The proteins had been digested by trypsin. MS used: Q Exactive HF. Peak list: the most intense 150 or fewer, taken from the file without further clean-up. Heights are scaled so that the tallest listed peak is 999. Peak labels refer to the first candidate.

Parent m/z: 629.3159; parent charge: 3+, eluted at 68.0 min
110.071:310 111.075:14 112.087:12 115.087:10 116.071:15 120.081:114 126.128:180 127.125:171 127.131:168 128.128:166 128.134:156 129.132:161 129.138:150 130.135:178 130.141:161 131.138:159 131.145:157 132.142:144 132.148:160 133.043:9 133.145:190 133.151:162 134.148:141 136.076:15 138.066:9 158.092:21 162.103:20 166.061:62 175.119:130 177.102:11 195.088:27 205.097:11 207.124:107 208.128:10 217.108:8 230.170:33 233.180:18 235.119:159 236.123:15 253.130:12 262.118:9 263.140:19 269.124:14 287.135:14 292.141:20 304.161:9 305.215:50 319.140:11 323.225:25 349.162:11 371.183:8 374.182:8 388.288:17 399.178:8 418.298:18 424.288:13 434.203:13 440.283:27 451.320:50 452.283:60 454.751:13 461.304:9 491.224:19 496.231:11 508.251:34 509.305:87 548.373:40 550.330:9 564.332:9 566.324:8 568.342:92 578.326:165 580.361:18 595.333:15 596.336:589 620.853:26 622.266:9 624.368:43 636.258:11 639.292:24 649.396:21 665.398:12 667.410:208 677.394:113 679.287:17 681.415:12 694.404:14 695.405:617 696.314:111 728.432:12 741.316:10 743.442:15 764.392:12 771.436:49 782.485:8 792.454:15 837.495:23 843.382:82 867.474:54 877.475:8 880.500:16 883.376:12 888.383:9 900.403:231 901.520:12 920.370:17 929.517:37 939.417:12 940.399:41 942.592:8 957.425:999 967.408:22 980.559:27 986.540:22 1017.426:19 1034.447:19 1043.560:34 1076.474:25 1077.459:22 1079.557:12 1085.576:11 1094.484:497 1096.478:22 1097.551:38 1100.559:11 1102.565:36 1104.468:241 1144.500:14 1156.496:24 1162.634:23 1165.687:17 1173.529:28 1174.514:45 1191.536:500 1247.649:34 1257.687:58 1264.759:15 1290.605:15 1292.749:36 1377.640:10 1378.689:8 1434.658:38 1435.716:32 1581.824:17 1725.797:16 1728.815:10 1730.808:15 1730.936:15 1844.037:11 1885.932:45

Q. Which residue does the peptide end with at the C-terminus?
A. That is arginine (R).

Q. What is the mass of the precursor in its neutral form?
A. The calculation (m/z − 1.00728) × 3 returns 1884.926 Da.

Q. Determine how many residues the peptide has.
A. 15 amino acid residues.

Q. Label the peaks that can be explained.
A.
110.071 immonium H
111.075 immonium H iso1
112.087 immonium R-17
120.081 immonium F
126.128 reporter ion
127.125 reporter ion
127.131 reporter ion
128.128 reporter ion
128.134 reporter ion
129.132 reporter ion
129.138 reporter ion
130.135 reporter ion
130.141 reporter ion
131.138 reporter ion
131.145 reporter ion
132.142 reporter ion
132.148 reporter ion
133.145 reporter ion
133.151 reporter ion
134.148 reporter ion
158.092 y1-17
175.119 y1
177.102 internal GF-28
195.088 internal HG
205.097 internal GF
207.124 internal PH-28
208.128 internal PH-28 iso1
235.119 internal PH
236.123 internal PH iso1
262.118 internal GGF
287.135 y2-17
292.141 internal PHG
304.161 y2
305.215 cleaved tag
319.140 internal GGFG
349.162 internal PHGG
399.178 internal HGGF
424.288 a1
434.203 y3-17
452.283 b1
491.224 y4-17
496.231 internal PHGGF
508.251 y4
509.305 b2
568.342 a3
578.326 b3-18
596.336 b3
622.266 y5-17
639.292 y5
667.410 a4
677.394 b4-18
679.287 y6-17
695.405 b4
696.314 y6
792.454 b5
843.382 y7
883.376 y8-17
900.403 y8
901.520 a6
929.517 b6
939.417 y9-18
940.399 y9-17
957.425 y9
986.540 b7
1043.560 b8
1076.474 y10-18
1077.459 y10-17
1094.484 y10
1173.529 y11-18
1174.514 y11-17
1191.536 y11
1247.649 b10
1290.605 y12
1377.640 y13
1378.689 b11
1434.658 y14
1435.716 b12
1885.932 prec

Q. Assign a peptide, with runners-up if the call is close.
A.
* [+304.2071]-FGSVPHGGFGMGFER	0.99

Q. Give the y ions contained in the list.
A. y1, y2, y4, y5, y6, y7, y8, y9, y10, y11, y12, y13 and y14.

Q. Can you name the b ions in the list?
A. b1, b2, b3, b4, b5, b6, b7, b8, b10, b11 and b12.

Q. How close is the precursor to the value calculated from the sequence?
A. The calculated m/z comes out at 629.3161, for an error of -0.4 ppm.

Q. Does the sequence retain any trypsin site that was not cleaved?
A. No.